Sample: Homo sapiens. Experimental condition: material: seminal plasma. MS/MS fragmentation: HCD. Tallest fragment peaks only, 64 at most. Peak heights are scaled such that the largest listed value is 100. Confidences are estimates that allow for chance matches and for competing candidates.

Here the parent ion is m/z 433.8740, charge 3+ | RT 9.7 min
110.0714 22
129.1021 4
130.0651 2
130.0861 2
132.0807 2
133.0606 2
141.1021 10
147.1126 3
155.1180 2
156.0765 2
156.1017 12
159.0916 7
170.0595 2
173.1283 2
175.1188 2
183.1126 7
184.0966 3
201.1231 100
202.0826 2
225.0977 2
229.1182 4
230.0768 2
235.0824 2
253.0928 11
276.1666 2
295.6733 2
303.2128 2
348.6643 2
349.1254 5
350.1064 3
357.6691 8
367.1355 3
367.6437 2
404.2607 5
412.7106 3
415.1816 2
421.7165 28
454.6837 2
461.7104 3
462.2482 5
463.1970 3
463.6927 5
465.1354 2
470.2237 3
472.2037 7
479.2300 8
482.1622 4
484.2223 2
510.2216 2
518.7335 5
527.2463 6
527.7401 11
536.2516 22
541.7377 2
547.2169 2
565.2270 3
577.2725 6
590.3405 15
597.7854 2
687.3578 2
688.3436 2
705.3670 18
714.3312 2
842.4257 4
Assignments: immonium H = 110.0714, y1-H2O = 129.1021, y1-NH3 = 130.0861, y1 = 147.1126, immonium W = 159.0916, a2 = 201.1231, internal ND-CO = 202.0826, internal DH-CO = 225.0977, b2 = 229.1182, internal ND = 230.0768, internal DH = 253.0928, y4++ = 295.6733, y2 = 303.2128, internal NDH = 367.1355, y3 = 404.2607, y6-H2O++ = 412.7106, y6++ = 421.7165, y7-H2O++ = 470.2237, y7++ = 479.2300, internal NDHD = 482.1622, y8-H2O++ = 527.2463, y8-NH3++ = 527.7401, y8++ = 536.2516, y4 = 590.3405, y5-H2O = 687.3578, y5-NH3 = 688.3436, y5 = 705.3670, y6 = 842.4257
Top candidate: DINDHDWTRK [confident]
Mods: none; Calculated monoisotopic mass: 1298.6004 Da; Error: -0.1 ppm; Intensity explained: 70%; Cleavages seen: 8 of 9; Neutral mass: 1298.600 Da